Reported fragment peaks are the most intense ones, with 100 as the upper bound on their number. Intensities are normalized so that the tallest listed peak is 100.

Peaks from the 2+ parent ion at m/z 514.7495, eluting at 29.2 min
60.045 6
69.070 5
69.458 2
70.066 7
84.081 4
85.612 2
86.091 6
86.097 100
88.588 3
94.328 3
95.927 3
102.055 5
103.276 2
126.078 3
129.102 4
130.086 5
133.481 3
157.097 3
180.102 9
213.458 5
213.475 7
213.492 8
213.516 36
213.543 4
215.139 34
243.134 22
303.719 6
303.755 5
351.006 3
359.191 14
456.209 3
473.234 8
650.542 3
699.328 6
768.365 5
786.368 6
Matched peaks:
60.05,imm S
70.07,imm P
84.08,imm K-NH3
86.10,imm L/I
102.06,imm E
129.10,y1-H2O
130.09,y1-NH3
215.14,a2
243.13,b2
359.19,y3
456.21,y4-NH3
473.23,y4
699.33,y6
Possible peptides:
* IESPENPDK (0.99)
Modified residues: none | Calculated monoisotopic mass: 1027.4822 Da | Bonds covered: 4 of 8 | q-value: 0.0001 | Taxon: Fructobacillus tropaeoli | Precursor neutral mass: 1027.484 Da

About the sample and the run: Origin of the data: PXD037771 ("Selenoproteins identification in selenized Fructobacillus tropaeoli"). Source species: Fructobacillus tropaeoli. Experimental condition: strain: CRL 2034; material: cell-free extract; medium: MRSf; time: 24 h growth; extract: size-exclusion chromatography selenium peak fraction, trypsin digest. Proteins were cut into peptides with trypsin. Acquisition details: instrument Q Exactive HF, fragmentation HCD.